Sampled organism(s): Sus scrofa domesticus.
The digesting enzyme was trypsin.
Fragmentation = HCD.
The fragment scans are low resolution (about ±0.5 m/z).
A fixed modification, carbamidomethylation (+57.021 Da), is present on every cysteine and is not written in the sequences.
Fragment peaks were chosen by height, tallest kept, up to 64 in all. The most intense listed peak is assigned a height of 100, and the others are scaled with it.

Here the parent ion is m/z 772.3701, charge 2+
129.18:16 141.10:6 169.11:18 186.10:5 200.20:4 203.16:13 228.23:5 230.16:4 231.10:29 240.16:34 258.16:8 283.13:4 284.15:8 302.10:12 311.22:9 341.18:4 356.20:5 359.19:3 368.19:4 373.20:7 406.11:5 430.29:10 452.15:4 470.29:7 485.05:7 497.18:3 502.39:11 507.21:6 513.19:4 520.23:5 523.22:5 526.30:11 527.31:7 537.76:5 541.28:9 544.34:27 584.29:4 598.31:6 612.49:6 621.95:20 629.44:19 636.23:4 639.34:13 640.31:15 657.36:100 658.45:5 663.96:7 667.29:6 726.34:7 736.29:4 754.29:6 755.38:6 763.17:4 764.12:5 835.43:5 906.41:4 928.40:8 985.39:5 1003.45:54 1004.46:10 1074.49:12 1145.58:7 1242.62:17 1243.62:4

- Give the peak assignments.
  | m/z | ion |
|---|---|
| 406.11 | y4+ |
| 507.21 | y5+ +T |
| 636.23 | y6+ +E |
| 835.43 | y8+ +AQ |
| 906.41 | y9+ +A |
| 1003.45 | y10+ +P |
| 502.39 | y10++ |
| 1074.49 | y11+ +A |
| 537.76 | y11++ |
| 1145.58 | y12+ +A |
| 1242.62 | y13+ +P |
| 621.95 | y13++ |
| 657.36 | y14++ +A |
| 231.10 | b2+ +TE |
| 302.10 | b3+ +A |
| 470.29 | b5+ +PA |
| 541.28 | b6+ +A |
| 985.39 | y10-H2O+ |
| 284.15 | b3-H2O+ |
| 452.15 | b5-H2O+ |
| 523.22 | b6-H2O+ |
| 203.16 | a2+ |
| 513.19 | a6+ |
| 1004.46 | y10+ isotope |
| 1243.62 | y13+ isotope |

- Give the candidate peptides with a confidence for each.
  TEAPAAPAAQETKSDG
Confidence in the match: almost certain, 99%

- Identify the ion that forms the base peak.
  m/z 657.36 = y14++; the last 14 residues (APAAPAAQETKSDG), charge 2+.

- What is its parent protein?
  Brain abundant membrane attached signal protein 1 (BASP1, A0A8D0PSH7), residues 152 to 167.

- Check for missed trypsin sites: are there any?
  1: after K13.